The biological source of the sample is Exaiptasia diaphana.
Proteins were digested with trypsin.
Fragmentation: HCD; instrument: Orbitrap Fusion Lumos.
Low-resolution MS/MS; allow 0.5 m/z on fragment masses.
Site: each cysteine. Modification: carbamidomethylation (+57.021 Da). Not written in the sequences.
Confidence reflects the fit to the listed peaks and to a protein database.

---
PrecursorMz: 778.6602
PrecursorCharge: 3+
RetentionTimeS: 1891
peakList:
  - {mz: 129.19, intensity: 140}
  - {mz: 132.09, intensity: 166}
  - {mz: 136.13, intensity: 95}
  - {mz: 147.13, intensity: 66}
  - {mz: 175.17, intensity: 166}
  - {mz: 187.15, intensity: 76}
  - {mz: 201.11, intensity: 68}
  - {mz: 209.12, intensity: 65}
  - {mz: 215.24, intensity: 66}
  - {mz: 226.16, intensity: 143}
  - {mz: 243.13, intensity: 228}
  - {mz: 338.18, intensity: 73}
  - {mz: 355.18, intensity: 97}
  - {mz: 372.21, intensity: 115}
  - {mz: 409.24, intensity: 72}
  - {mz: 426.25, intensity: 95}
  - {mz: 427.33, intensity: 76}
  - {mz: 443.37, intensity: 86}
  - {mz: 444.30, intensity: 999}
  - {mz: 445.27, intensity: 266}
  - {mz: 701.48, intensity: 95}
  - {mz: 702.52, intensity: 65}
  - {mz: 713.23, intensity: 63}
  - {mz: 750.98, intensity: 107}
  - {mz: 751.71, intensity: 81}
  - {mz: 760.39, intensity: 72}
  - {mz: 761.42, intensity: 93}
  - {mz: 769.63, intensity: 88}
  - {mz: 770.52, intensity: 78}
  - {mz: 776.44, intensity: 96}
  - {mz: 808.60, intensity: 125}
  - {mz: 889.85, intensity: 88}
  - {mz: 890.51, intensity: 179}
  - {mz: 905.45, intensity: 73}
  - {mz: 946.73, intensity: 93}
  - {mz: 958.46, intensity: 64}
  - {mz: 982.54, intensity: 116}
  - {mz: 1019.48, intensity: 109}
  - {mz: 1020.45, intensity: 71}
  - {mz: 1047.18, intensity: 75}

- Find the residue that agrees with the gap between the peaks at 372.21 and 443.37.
  Gap 71.16: alanine (A), residue mass 71.04.

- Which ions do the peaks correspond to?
  175.17 y(1), 444.30 y(4), 776.44 y(7), 905.45 y(8), 1019.48 y(9), 750.98 y(14)²⁺, 889.85 y(16)²⁺, 946.73 y(17)²⁺, 243.13 b(2), 372.21 b(3), 443.37 b(4), 226.16 b(2)-NH3, 355.18 b(3)-NH3, 215.24 a(2), 426.25 b(4)-NH3 or y(4)-H2O, 701.48 y(13)²⁺ or b(6)-H2O, 808.60 y(15)²⁺ or b(15)²⁺, 136.13 imm Y, 445.27 y(4)+i, 1020.45 y(9)+i

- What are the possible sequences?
  1. NQEALYDVTSGHNEGCDPGDR [firm]

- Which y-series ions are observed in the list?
  y1, y4, y7, y8, y9, y14, y16 and y17.

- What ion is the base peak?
  Peak m/z 444.30 -> y(4): the last 4 residues (PGDR), charge 1+.

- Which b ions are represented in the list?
  b2, b3 and b4.

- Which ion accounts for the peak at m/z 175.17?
  Ion: y(1). m/z: 175.17. Corresponds to the last residue (R), charge 1+.